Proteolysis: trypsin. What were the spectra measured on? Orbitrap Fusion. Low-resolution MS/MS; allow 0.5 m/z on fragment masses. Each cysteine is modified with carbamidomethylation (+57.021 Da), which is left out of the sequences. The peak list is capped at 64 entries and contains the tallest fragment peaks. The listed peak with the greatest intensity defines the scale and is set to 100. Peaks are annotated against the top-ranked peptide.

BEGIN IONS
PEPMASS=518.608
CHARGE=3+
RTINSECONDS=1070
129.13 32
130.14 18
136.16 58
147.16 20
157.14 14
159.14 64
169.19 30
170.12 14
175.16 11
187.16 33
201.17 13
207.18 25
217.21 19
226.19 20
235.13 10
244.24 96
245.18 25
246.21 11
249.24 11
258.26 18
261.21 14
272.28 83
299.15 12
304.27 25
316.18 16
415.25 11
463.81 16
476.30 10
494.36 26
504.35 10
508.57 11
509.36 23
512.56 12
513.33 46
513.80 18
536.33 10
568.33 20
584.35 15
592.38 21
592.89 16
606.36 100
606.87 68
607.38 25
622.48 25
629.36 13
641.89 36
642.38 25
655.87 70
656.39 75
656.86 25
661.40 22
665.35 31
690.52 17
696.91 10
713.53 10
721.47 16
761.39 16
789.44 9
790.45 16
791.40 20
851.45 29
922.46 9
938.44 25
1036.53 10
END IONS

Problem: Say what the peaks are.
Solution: 147.16 is y1 | 244.24 is y2 | 508.57 is y8 2+ | 157.14 is b2 2+ | 463.81 is b7 2+ | 513.33 is b8 2+ | 606.36 is b9 2+ | 655.87 is b10 2+ | 226.19 is y2-H2O | 504.35 is b8-H2O 2+ | 129.13 is a1 or y1-H2O | 159.14 is imm W

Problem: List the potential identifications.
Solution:
1. RREPEEEVWVPK	near certain